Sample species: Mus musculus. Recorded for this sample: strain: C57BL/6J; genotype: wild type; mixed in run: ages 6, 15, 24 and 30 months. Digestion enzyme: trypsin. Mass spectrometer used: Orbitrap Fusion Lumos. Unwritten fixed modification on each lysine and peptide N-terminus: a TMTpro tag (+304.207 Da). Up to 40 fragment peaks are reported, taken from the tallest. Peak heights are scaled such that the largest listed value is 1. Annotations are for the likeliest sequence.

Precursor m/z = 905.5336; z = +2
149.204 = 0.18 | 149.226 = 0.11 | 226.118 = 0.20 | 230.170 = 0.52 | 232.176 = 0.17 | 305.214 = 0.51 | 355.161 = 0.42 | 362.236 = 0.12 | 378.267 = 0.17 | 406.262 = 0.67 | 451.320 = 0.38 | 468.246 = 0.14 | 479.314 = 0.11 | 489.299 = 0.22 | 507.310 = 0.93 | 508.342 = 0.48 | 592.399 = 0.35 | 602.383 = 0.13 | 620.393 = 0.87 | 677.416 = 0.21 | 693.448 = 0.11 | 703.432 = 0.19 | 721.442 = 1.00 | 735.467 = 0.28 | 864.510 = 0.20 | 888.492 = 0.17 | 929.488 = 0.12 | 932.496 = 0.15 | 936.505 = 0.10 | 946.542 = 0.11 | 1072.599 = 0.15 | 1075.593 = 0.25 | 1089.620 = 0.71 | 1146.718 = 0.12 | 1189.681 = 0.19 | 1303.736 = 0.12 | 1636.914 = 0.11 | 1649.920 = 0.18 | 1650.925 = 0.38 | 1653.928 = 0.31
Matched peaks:
- y1, 451.320
- y2, 508.342
- y4, 735.467
- y5, 864.510
- y7, 1089.620
- b1, 406.262
- b2, 507.310
- b3, 620.393
- b4, 721.442
- b7, 1075.593
- y7-NH3, 1072.599
- b2-H2O, 489.299
- b3-H2O, 602.383
- b4-H2O, 703.432
- a1, 378.267
- a2, 479.314
- a3, 592.399
- a4, 693.448
- int(PQ), 226.118
- int(PQE), 355.161
- int(PQEI), 468.246
- intact tag, 305.214
Best match: TTITPQEINGK [near certain, 99%]
Modified residues: only the fixed ones
Elemental formula: C67[13C]14H138N16[15N]4O25
Monoisotopic mass: 1809.0493 Da
Precursor mass error: +1.8 ppm
Explained intensity: 71%
Cleavages seen: 8 of 10
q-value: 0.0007
Taxon: Mus musculus
Neutral mass: 1809.053 Da